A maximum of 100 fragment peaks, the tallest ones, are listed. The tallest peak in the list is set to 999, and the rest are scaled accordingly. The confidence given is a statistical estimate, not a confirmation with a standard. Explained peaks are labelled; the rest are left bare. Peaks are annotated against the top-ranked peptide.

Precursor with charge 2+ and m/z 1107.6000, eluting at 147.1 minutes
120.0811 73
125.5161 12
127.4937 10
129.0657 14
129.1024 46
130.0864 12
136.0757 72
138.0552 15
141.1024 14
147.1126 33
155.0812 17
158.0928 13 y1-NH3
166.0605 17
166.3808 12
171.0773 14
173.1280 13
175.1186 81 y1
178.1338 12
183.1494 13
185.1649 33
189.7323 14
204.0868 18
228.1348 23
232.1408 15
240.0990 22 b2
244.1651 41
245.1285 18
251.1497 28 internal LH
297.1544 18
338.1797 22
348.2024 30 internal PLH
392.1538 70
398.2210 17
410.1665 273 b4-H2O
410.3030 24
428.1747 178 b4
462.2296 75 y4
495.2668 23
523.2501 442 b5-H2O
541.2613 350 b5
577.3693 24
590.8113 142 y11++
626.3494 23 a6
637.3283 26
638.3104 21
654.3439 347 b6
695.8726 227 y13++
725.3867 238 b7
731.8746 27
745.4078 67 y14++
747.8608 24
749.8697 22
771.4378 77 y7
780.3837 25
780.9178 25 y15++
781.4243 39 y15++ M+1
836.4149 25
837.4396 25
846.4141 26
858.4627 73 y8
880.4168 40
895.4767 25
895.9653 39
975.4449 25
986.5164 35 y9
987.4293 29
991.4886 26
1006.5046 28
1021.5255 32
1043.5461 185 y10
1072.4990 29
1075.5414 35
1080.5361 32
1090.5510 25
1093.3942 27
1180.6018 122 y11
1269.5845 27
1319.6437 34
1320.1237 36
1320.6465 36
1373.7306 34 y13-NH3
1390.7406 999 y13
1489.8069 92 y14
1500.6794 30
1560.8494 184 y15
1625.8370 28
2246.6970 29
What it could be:
#1 [-17.0265]-QQSTLIAVPLHGQSPLVTGER | probable
PTMs: cyclisation to pyroglutamate on the N-terminus
Elemental formula: C97H160N28O31
Theoretical neutral mass: 2213.1804 Da
Intensity explained: 73%

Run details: The sample material stems from Homo sapiens. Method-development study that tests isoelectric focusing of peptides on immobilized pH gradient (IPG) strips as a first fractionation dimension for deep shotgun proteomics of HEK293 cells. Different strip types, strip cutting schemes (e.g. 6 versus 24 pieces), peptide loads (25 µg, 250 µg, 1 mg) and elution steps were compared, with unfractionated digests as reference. The sample: run type: fraction series; strain: HEK293; material: cells; dose: 250 µg peptide; fraction: 06. Proteins were subjected to digestion with trypsin. Ion dissociation was performed by HCD.